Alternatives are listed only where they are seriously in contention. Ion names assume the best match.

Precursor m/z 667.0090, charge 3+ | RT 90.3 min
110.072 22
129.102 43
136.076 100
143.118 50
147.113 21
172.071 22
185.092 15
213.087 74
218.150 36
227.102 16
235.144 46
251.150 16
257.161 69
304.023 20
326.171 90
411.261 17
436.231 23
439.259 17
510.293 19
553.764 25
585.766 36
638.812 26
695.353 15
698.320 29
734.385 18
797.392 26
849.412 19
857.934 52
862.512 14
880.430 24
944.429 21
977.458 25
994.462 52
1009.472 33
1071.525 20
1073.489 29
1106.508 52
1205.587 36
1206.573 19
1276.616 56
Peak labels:
y1-H2O 129.102
y1 147.113
b3 172.071
y2 218.150
int IPD 326.171
int IPDL 439.259
int PDLIA 510.293
y10++ 553.764
y12++ 638.812
y13++ 695.353
y7 734.385
y8 849.412
y16++ 857.934
y9 977.458
y10 1106.508
y11 1205.587
y12 1276.616
Possible peptides:
1. GGGIPDLIAVEQDTSRGDAK, 0.99
Molecular formula: C83H139N25O32
Calculated monoisotopic mass: 1998.0018 Da
Error: +1.7 ppm
Intensity explained: 43%
Protein: Ketol-acid reductoisomerase (NADP(+)) (ilvC, A0AAI8MPY0)
Residues: 145-164

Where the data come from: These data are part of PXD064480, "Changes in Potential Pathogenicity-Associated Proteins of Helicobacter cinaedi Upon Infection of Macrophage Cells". The sample analysed here came from Helicobacter cinaedi CCUG 18818 = ATCC BAA-847. Sample conditions: strain: ATCC BAA-847. Enzyme used for proteolysis: trypsin. The experiment used Q Exactive HF as its mass spectrometer.